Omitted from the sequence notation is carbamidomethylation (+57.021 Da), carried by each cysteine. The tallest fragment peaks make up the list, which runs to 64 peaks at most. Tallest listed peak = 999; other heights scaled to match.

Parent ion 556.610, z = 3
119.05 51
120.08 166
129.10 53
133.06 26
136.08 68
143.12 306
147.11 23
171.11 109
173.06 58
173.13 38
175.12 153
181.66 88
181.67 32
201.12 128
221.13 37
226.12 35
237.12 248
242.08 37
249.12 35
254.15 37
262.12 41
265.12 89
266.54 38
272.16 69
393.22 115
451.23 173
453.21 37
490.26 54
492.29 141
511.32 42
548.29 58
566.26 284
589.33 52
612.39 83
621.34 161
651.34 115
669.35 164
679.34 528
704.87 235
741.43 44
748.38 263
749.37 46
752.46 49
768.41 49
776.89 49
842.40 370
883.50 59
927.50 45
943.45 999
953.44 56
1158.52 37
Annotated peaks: y1 at 175.12, y3 at 393.22, y4 at 492.29, y5 at 621.34, y11++ at 669.35, y12++ at 704.87, y13++ at 748.38, y14++ at 776.89, b2 at 173.06, b3-H2O at 242.08, b11-H2O at 1158.52, Imm-F at 120.08
Leading candidate: DGSANRPTTFEVFAR [99%]
PTMs: none | Chemical formula: C72H110N22O24 | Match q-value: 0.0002 | Source protein: Nicotinate phosphoribosyltransferase pncB1 (pncB1, P9WJI9)
Likely interfering peptide: AVTYIDFER, 2+, precursor 557.28. Ions: b2 at 171.11, b3 at 272.16, y3 at 451.23, y4 at 566.26, y5 at 679.34, y6 at 842.40, y7 at 943.45

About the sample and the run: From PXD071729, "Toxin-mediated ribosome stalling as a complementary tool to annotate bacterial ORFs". organism=Mycobacterium tuberculosis H37Rv. Digestion enzyme: trypsin. The instrument in this experiment was Orbitrap Eclipse.